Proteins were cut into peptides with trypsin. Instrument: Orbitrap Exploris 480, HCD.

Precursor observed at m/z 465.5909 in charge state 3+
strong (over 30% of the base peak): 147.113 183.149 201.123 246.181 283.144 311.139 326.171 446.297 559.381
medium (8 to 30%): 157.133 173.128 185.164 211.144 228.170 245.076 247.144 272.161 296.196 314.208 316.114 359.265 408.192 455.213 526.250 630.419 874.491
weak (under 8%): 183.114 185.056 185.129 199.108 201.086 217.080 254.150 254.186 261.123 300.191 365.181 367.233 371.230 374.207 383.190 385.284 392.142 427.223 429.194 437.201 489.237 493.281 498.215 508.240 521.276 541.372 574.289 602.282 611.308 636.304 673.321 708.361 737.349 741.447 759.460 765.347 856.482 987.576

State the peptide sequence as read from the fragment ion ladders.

A neutral mass of 1393.751 Da follows from the precursor at m/z 465.5909 with charge 3+.

y-ion ladder, read starting at the C-terminus, from H2O plus a proton (19.018):
y1 147.113: +128.095 = K
y2 246.181: +99.068 = V
y3 359.265: +113.084 = L/I
y4 446.297: +87.032 = S
y5 559.381: +113.084 = L/I
y6 630.419: +71.038 = A
y7 759.460: +129.041 = E
y8 874.491: +115.031 = D
y9 987.576: +113.085 = L/I
From the final y ion to the full peptide (MH+): 407.18 = residues left unassigned

With a proton (1.007) as the starting point, the b ladder from the N-terminus reads:
b2 311.139: +310.132 = a gap (could be F + Y, in either order)
b3 408.192: +97.053 = P
b4 521.276: +113.084 = L/I
b5 636.304: +115.028 = D
b6 765.347: +129.043 = E

The steps fix {310.132}PLDEALSLVK, where a mass stands for residues that they leave open. I and L are not distinguished.

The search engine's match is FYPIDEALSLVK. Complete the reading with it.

FY accounts for the 310.132 gap (calc. 310.132).
Total: 1393.749 Da calculated, 1393.751 Da from the precursor.

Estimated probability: 0.99
Annotation:
147.113 y1
157.133 internal AL-CO
173.128 internal LS-CO
183.114 internal LS-H2O
183.149 internal PI-CO
185.129 internal AL
201.086 internal EA
201.123 internal LS
211.144 internal PI
217.080 internal DE-CO
228.170 y2-H2O
245.076 internal DE
246.181 y2
254.150 internal ALS-H2O
261.123 internal YP
272.161 internal ALS
283.144 a2
296.196 internal LSL-H2O
300.191 internal SLV
311.139 b2
314.208 internal LSL
316.114 internal DEA
326.171 internal PID
359.265 y3
371.230 y7-H2O 2+
374.207 internal YPI
408.192 b3
446.297 y4
455.213 internal PIDE
489.237 internal YPID
493.281 a4
521.276 b4
526.250 internal PIDEA
541.372 y5-H2O
559.381 y5
630.419 y6
636.304 b5
737.349 a6
741.447 y7-H2O
759.460 y7
765.347 b6
856.482 y8-H2O
874.491 y8
987.576 y9